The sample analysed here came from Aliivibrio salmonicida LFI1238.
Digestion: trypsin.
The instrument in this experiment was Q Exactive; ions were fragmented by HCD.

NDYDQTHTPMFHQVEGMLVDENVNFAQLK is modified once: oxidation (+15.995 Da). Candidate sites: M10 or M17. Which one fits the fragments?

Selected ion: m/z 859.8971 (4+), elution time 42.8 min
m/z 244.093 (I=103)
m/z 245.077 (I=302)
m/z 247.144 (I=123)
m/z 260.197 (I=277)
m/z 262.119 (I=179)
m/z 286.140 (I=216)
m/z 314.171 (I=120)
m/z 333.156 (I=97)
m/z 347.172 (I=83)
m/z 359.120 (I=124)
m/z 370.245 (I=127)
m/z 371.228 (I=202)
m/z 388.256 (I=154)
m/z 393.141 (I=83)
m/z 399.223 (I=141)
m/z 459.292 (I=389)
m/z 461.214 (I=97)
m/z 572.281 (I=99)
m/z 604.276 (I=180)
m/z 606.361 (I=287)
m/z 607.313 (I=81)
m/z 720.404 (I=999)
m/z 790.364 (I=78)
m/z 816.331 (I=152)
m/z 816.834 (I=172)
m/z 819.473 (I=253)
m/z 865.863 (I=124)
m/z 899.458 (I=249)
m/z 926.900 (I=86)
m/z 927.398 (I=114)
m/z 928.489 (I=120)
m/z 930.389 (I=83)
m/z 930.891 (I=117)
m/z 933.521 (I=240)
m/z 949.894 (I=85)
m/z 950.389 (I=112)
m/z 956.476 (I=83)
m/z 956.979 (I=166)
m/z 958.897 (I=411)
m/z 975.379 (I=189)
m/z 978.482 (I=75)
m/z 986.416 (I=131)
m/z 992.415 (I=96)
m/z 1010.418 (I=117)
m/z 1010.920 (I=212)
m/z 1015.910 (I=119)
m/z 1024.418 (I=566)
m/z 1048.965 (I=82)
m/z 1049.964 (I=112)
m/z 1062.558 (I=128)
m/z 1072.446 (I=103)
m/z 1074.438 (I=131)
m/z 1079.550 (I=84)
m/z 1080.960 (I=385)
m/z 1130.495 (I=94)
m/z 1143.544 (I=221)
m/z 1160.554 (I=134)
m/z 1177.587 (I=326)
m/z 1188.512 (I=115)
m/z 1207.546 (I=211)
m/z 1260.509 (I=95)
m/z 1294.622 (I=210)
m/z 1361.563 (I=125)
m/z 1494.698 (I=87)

The evidence from b13^2+ at 816.331, b14^2+ at 865.863 and b16^2+ at 958.897 fits M10 and not M17. The location is M10: NDYDQTHTPM[Oxidation]FHQVEGMLVDENVNFAQLK.

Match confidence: 99%
What each peak is:
260.197: y2
388.256: y3
459.292: y4
606.361: y5
720.404: y6
819.473: y7
933.521: y8
1062.558: y9
1177.587: y10
393.141: b3
975.379: b8
816.331: b13^2+
865.863: b14^2+
930.389: b15^2+
958.897: b16^2+
1024.418: b17^2+
1080.960: b18^2+
1130.495: b19^2+
370.245: y3-H2O
371.228: y3-NH3
1160.554: y10-NH3
949.894: b16-H2O^2+
950.389: b16-NH3^2+
1015.910: b17-NH3^2+
244.093: int. DQ
245.077: int. DE
262.119: int. NF
286.140: int. VEG
333.156: int. NFA
347.172: int. FAQ
359.120: int. DEN
461.214: int. NFAQ
816.834: b13^2+ M+1
930.891: b15^2+ M+1